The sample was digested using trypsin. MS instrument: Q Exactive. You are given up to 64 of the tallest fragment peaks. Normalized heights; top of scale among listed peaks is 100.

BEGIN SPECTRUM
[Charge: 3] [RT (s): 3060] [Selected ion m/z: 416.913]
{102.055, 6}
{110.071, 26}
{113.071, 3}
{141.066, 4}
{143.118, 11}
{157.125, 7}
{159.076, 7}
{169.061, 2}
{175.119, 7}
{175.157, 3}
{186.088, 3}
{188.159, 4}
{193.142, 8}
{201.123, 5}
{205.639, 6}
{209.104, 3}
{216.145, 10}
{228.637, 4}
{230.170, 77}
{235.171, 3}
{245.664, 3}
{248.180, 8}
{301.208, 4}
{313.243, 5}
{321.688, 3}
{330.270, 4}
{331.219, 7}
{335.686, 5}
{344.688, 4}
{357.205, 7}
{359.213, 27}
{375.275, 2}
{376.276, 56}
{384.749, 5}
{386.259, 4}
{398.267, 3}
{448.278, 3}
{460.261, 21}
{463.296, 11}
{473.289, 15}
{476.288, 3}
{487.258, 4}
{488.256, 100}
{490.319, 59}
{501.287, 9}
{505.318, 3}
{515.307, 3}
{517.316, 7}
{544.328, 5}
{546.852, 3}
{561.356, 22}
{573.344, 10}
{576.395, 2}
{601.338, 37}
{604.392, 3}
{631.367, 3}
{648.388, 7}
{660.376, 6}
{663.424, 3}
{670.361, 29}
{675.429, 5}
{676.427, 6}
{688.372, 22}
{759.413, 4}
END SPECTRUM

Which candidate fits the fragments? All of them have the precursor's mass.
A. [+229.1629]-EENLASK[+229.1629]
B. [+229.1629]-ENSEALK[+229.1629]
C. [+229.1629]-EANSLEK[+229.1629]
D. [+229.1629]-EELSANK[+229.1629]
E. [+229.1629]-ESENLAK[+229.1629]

Chosen: D ([+229.1629]-EELSANK[+229.1629]). b and y ion matches: 3 for A, 2 for B, 3 for C, 10 for D and 2 for E.

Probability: 0.99
Peak identities: 376.28 (y1); 490.32 (y2); 245.66 (y2^2); 561.36 (y3); 648.39 (y4); 359.21 (b1); 488.26 (b2); 601.34 (b3); 688.37 (b4); 759.41 (b5); 473.29 (y2-NH3); 544.33 (y3-NH3); 631.37 (y4-NH3); 670.36 (b4-H2O); 331.22 (a1); 460.26 (a2); 573.34 (a3); 660.38 (a4); 141.07 (int SA-H2O); 159.08 (int SA); 186.09 (int AN); 201.12 (int LS); 102.06 (E immonium); 230.17 (whole tag)